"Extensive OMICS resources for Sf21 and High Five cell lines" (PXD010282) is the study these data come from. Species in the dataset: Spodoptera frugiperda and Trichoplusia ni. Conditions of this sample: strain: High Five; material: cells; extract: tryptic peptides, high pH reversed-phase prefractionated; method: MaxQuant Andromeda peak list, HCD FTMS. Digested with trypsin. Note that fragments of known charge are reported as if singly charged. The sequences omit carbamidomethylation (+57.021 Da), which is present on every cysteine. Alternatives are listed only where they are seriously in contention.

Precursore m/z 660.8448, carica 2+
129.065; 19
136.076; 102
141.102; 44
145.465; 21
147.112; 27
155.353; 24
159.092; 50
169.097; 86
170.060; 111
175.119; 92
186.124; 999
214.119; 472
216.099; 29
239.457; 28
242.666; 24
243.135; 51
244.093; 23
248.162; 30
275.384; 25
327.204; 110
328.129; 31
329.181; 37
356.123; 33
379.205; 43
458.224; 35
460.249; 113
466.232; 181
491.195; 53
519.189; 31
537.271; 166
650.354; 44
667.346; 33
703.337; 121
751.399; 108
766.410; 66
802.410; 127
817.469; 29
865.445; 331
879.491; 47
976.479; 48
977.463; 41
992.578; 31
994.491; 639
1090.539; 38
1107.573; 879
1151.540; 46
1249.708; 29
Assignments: y1 = 147.11, y2 = 248.16, y3 = 379.21, y4 = 466.23, y5 = 537.27, y6 = 650.35, y7 = 751.40, y8 = 865.45, y9 = 994.49, y10 = 1107.57, b2 = 214.12, b3 = 327.20, y9-H2O = 976.48, y9-NH3 = 977.46, y10-NH3 = 1090.54, b7-H2O = 766.41, a2 = 186.12, internal NT = 216.10, internal IE = 243.14, internal EN = 244.09, internal NTL = 329.18, internal IENT = 458.22
Leading candidate: NVIENTLASMTK
P(correct): 99%
Next best: none in contention
Formula: C55H97N15O20S; Monoisotopic mass: 1319.6755 Da; Mass error: -0.3 ppm; Cleavages seen: 10 of 11; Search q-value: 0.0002; Measured neutral mass: 1319.675 Da; Stretches of unproven order: N1-V2